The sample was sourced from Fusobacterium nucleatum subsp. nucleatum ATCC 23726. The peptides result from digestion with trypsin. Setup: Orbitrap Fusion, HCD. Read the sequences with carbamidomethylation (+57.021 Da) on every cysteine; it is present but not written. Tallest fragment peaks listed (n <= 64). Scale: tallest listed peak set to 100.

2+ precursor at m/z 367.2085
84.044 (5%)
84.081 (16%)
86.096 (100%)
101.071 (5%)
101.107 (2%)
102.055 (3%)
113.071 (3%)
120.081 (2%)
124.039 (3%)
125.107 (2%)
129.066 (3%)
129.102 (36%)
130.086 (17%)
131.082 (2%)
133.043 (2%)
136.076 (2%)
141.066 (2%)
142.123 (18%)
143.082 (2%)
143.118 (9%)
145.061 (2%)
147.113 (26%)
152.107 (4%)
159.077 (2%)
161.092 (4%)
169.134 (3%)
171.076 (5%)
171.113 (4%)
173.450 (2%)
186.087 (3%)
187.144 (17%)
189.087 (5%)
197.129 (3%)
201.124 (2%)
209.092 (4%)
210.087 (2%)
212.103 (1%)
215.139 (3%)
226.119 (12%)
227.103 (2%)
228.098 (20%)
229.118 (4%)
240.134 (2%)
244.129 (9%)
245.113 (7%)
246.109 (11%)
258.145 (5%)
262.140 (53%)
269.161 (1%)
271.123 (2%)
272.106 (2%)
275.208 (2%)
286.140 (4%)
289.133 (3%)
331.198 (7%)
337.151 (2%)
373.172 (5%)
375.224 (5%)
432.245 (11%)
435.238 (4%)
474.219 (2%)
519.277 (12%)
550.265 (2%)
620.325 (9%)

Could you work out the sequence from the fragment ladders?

Precursor: m/z 367.2085; charge: 2+; neutral mass: 732.402 Da.

y series, read from the C-terminus, starting from water plus a proton (19.018):
y1 147.113: +128.095 = K
y2 262.140: +115.027 = D
y3 375.224: +113.084 = L/I
y4 432.245: +57.021 = G
y5 519.277: +87.032 = S
y6 620.325: +101.048 = T
The whole peptide (MH+) lies 113.08 above the last y ion, matching L/I

So the match is ITSGIDK, and its mass works out to 732.402 Da. Telling L from I takes more than these masses.

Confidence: 99%
Interpreted peaks:
84.081 immonium K-NH3
86.096 immonium L/I
101.107 immonium K
129.102 y1-H2O
130.086 y1-NH3
143.118 int. GI-CO
145.061 int. SG
147.113 y1
161.092 int. TS-CO
171.076 int. TS-H2O
171.113 int. GI
187.144 a2
189.087 int. TS
197.129 b2-H2O
201.124 int. ID-CO
215.139 b2
228.098 int. TSG-H2O
229.118 int. ID
240.134 int. SGI-H2O
244.129 y2-H2O
245.113 y2-NH3
246.109 int. TSG
258.145 int. SGI
262.140 y2
286.140 int. GID
373.172 int. SGID
375.224 y3
432.245 y4
519.277 y5
620.325 y6